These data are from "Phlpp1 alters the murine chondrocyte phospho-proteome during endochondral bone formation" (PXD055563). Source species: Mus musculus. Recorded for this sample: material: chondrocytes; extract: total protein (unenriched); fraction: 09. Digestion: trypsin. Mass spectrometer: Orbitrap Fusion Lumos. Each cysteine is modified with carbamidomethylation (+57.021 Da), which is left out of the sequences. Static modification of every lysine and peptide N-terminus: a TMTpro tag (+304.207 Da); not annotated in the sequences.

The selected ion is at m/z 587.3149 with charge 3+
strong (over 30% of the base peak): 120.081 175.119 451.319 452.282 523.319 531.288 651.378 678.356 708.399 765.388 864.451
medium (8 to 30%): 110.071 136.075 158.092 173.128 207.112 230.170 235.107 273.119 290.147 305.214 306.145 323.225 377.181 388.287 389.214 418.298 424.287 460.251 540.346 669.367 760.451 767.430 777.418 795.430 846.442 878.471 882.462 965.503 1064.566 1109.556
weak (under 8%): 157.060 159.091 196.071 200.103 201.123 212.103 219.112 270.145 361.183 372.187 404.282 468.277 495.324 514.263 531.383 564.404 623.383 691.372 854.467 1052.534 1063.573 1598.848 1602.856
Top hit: FAQGSSLSFAAVDR
Assignment confidence: 0.99
Could also be: none found
Modified residues: only the fixed ones
Chemical formula: C72[13C]7H123N19[15N]2O24
Calculated mass: 1758.9225 Da
Precursor error: +0.2 ppm
Bonds covered: 13 of 13
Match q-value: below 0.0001
Species: Mus musculus
Ions assigned: 175.12 y(1) +R, 290.15 y(2) +D, 389.21 y(3) +V, 460.25 y(4) +A, 531.29 y(5) +A, 678.36 y(6) +F, 765.39 y(7) +S, 878.47 y(8) +L, 965.50 y(9) +S, 1052.53 y(10) +S, 1109.56 y(11) +G, 452.28 b(1) +F, 523.32 b(2) +A, 651.38 b(3) +Q, 708.40 b(4) +G, 795.43 b(5) +S, 882.46 b(6) +S, 158.09 y(1)-NH3, 273.12 y(2)-NH3, 372.19 y(3)-NH3, 514.26 y(5)-NH3, 691.37 b(4)-NH3, 777.42 b(5)-H2O, 864.45 b(6)-H2O, 1064.57 b(8)-H2O, 424.29 a(1), 495.32 a(2), 623.38 a(3), 767.43 a(5), 854.47 a(6), 173.13 SL-CO internal, 200.10 AQ internal, 201.12 SL internal, 207.11 SF-CO internal, 219.11 FA internal, 235.11 SF internal, 306.15 SFA internal, 377.18 SFAA internal, 120.08 imm. F, 305.21 cleaved tag